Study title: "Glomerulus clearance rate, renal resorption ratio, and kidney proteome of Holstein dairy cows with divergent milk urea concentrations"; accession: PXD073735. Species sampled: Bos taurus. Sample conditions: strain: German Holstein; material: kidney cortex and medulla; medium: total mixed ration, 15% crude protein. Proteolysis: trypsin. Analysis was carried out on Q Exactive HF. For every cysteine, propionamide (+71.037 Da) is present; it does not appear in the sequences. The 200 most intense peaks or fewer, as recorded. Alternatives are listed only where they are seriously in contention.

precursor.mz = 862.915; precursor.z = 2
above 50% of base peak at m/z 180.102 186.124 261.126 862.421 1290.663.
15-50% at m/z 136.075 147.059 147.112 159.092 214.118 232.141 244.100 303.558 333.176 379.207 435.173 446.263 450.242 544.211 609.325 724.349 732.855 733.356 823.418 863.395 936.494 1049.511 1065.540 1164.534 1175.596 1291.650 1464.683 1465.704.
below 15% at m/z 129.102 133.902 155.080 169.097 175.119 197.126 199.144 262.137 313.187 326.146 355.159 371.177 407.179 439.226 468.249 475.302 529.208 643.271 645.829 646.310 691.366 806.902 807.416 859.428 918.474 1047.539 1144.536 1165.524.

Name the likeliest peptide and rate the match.
LM(+15.99)CPQEIVDYIADK
Probability: 0.99

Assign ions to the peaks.
y11 at 1290.663, b2 at 261.126, y12 at 1464.683, y3 at 333.176, y12 2+ at 732.855, y6 at 724.349, b3 at 435.173, y7 at 823.418, y1 at 147.112, y8 at 936.494, y12 2+ M+1 at 733.356, y10-H2O at 1175.596, y5 at 609.325, y4 at 446.263, y9 at 1065.540, immonium Y at 136.075, y1-H2O at 129.102, y8-H2O at 918.474, b3-CH4SO at 371.177, a3 at 407.179, y9-H2O at 1047.539, b2-CH4SO at 197.126, b5-NH3 at 643.271, y2 at 262.137, int. PQE at 355.159, int. CPQE at 529.208, y11 2+ at 645.829

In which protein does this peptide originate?
Acyl carrier protein, mitochondrial (NDUFAB1, P52505), residues 138 to 151.

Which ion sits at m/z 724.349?
Peak m/z 724.349 -> y6: the last 6 residues (DYIADK), charge 1+.

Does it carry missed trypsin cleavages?
No missed cleavages.